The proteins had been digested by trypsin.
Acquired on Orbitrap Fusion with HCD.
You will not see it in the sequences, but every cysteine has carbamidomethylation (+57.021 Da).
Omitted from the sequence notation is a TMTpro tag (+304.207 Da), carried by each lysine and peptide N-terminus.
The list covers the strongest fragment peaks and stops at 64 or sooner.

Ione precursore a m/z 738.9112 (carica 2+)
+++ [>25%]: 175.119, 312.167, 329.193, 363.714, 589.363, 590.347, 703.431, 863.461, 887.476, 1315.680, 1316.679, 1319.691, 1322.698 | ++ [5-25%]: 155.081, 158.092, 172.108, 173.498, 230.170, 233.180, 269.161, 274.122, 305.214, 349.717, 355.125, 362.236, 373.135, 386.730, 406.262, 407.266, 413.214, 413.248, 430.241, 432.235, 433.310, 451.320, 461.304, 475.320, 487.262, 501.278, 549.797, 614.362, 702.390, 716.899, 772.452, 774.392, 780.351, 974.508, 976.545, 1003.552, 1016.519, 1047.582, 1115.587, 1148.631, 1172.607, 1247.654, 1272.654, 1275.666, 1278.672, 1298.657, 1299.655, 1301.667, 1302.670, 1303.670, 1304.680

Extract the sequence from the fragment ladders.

The precursor appears at m/z 738.9112 with charge 2+; its neutral mass is 1475.808 Da.

y ladder as read from the C-terminus, with water plus a proton (19.018) as the base:
y1 175.119: +156.101 = R
y3 329.193: +154.074 = a gap that could be G + P
y4 430.241: +101.048 = T
y5 501.278: +71.037 = A
y6 614.362: +113.084 = L/I
y7 774.392: +160.030 = C(+57.02)
y8 887.476: +113.084 = L/I
y9 1016.519: +129.043 = E
y10 1115.587: +99.068 = V
From the final y ion to the full peptide (MH+): 361.23 = G with the terminal +304.21

Reading the b ions from the N-terminus, with a proton (1.007) as the start:
b1 362.236: +361.229 = G with the terminal +304.21
b2 461.304: +99.068 = V
b3 590.347: +129.043 = E
b4 703.431: +113.084 = L/I
b5 863.461: +160.030 = C(+57.02)
b6 976.545: +113.084 = L/I
b7 1047.582: +71.037 = A
b8 1148.631: +101.049 = T
Last b ion to whole peptide (MH+, less water): 310.17 = a gap, left open

Result: GVELCLAT[154.074]R, incomplete where a mass is shown. I and L are not distinguished.

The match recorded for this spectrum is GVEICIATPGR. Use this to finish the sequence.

- PG: calculated 154.074, observed 154.074
Calculated mass 1475.809 Da; observed 1475.808 Da.

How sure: very high
Marked peaks: 158.092 is y(1)-NH3, 175.119 is y(1), 305.214 is cleaved tag, 312.167 is y(3)-NH3, 329.193 is y(3), 362.236 is b(1), 413.214 is y(4)-NH3, 430.241 is y(4), 433.310 is a(2), 461.304 is b(2), 501.278 is y(5), 590.347 is b(3), 614.362 is y(6), 703.431 is b(4), 774.392 is y(7), 863.461 is b(5), 887.476 is y(8), 976.545 is b(6), 1016.519 is y(9), 1047.582 is b(7), 1115.587 is y(10), 1148.631 is b(8)